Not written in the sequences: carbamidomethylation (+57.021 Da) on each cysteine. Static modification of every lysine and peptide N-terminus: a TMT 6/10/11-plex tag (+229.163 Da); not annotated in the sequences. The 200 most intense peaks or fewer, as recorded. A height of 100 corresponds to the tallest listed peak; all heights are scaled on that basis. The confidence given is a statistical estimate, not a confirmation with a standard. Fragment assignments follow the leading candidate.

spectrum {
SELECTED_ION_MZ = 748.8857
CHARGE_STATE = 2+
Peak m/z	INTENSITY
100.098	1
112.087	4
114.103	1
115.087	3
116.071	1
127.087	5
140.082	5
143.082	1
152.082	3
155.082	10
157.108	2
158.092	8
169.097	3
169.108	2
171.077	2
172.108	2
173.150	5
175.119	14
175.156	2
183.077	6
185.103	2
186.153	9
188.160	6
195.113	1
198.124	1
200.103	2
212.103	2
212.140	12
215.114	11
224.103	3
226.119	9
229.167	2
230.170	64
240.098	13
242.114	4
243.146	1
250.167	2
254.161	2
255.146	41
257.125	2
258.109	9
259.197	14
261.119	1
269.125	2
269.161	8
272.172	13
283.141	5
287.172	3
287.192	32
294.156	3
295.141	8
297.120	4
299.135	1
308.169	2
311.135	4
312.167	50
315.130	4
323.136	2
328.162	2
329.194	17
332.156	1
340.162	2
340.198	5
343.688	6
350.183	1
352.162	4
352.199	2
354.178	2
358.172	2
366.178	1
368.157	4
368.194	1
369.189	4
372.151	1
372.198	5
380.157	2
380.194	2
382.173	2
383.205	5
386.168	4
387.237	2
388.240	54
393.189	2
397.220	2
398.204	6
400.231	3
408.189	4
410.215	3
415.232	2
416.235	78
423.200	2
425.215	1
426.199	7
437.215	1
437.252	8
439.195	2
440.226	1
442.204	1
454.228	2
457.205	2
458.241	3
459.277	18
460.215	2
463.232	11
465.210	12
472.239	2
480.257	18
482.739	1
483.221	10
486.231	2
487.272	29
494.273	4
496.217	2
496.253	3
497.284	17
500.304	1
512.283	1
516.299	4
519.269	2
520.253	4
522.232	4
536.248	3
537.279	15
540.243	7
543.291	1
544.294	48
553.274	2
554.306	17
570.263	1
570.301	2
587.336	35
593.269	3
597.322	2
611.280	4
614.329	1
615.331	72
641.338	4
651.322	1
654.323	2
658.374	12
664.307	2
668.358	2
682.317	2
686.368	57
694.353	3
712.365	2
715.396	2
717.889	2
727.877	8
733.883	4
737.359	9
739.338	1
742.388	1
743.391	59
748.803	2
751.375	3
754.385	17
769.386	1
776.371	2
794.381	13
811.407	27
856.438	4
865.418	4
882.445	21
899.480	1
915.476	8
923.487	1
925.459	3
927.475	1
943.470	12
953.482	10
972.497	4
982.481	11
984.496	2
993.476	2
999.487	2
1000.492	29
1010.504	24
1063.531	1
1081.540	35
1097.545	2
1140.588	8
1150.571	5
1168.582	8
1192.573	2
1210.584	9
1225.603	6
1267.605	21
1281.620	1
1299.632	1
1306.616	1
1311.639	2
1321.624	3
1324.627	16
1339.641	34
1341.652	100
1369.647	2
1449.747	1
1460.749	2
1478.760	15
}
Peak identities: immonium R-17 112.087; internal AA-28 115.087; internal GP-28 127.087; internal AA 143.082; internal GP 155.082; y1-18 157.108; y1-17 158.092; internal PA 169.097; internal GP[Oxidation] 171.077; y1 175.119; internal AGA 200.103; internal GPA 226.119; whole tag 230.170; internal EAG-18 240.098; internal AGP[Oxidation] 242.114; y2-18 254.161; y2-17 255.146; internal GAAG 257.125; internal EAG 258.109; a1 259.197; y2 272.172; internal GPAG 283.141; b1 287.192; y3-17 312.167; internal GP[Oxidation]SG 315.130; y3 329.194; y4-17 383.205; a2 388.240; y4 400.231; b2 416.235; internal P[Oxidation]SGPA 426.199; a3 459.277; y5-17 480.257; internal P[Oxidation]SGPAG 483.221; b3 487.272; y5 497.284; a4 516.299; y6-17 537.279; b4 544.294; y6 554.306; a5 587.336; b5-18 597.322; b5 615.331; y7 641.338; a6 658.374; b6-18 668.358; b6 686.368; a7 715.396; y8-17 737.359; b7 743.391; y8 754.385; y9-17 794.381; y9 811.407; b8 856.438; y10-17 865.418; y10 882.445; a9 915.476; b9-18 925.459; b9 943.470; y11 953.482; a10 972.497; b10-18 982.481; y12-17 993.476; b10 1000.492; y12 1010.504; y13-18 1063.531; y13 1081.540; b11 1097.545; a12 1140.588; b12-18 1150.571; b12 1168.582; y14-18 1192.573; y14 1210.584; b13 1225.603
Rank 1: GEAGAAGP[Oxidation]SGPAGPR, probability 90%
Chemical formula: C59[13C]4H102N19[15N]O22
Calculated monoisotopic mass: 1495.7582 Da
Share of listed intensity explained: 69%
Bonds covered: 14 of 14
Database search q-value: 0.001
Species: Mus musculus

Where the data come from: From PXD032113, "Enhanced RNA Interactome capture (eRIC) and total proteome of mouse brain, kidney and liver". The sample under study is from Mus musculus. The sample: strain: C57BL/6J; genotype: wild type. The proteins underwent trypsin digestion. Note that the instrument was Orbitrap Fusion Lumos.